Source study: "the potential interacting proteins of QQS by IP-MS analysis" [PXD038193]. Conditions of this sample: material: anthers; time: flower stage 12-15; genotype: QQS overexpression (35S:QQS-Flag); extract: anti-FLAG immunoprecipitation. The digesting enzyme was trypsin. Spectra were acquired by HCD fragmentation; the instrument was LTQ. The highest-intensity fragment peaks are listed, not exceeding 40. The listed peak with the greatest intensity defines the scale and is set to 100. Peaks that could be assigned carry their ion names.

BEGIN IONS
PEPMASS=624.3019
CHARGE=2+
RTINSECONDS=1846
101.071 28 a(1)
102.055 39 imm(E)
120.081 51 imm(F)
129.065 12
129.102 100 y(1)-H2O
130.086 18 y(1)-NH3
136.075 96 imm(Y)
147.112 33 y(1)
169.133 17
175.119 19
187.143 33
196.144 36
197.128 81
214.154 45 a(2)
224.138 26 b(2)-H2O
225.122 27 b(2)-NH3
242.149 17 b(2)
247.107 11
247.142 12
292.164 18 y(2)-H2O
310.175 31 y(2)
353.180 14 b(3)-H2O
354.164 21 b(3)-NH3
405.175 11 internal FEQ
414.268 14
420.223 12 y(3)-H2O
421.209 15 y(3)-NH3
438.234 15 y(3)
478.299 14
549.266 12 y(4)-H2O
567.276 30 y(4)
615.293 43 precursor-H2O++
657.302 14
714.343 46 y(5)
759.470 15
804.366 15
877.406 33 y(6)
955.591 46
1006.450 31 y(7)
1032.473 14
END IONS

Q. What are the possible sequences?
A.
- QLEYFEQYK (99%)

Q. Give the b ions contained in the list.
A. b2.

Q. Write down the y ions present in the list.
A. y1, y2, y3, y4, y5, y6 and y7.